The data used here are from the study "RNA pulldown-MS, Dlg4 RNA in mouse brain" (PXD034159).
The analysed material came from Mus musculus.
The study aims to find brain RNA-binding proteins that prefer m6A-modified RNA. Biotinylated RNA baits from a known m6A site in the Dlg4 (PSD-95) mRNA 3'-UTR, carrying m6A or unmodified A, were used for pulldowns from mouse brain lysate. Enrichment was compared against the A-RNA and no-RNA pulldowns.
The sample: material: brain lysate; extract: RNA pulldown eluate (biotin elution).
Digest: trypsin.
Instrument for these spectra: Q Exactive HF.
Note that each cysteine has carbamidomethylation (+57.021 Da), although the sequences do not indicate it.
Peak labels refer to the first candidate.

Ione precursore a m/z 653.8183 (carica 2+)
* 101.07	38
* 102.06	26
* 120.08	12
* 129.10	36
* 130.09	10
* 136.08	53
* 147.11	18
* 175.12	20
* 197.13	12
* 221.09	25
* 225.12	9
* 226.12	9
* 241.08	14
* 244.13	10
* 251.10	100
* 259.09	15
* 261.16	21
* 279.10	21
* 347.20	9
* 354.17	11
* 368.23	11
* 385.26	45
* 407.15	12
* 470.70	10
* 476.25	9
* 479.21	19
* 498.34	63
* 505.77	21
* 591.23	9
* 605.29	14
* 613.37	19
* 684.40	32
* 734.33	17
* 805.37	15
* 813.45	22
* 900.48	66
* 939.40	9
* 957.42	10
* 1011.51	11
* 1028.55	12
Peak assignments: 101.07 [imm Q]; 102.06 [imm E]; 136.08 [imm Y]; 175.12 [y1]; 251.10 [a2]; 279.10 [b2]; 368.23 [y3-NH3]; 385.26 [y3]; 407.15 [b3]; 498.34 [y4]; 505.77 [y9-H2O^2+]; 613.37 [y5]; 684.40 [y6]; 813.45 [y7]; 900.48 [y8]; 1011.51 [y9-NH3]; 1028.55 [y9]
Peptide call: DYQSEADLPIR
Conf.: almost certain, 99%
PTMs: none
Calculated mass: 1305.6201 Da
Explained intensity: 64%
Bonds covered: 8 of 10
Observed mass: 1305.622 Da
Order taken from the database: D1-Y2, P9-I10
Another precursor seems to contribute: QLEEAEEEATR, 2+, precursor 652.80. Ions: 347.20 [y3]; 476.25 [y4]; 605.29 [y5]; 734.33 [y6]; 805.37 [y7]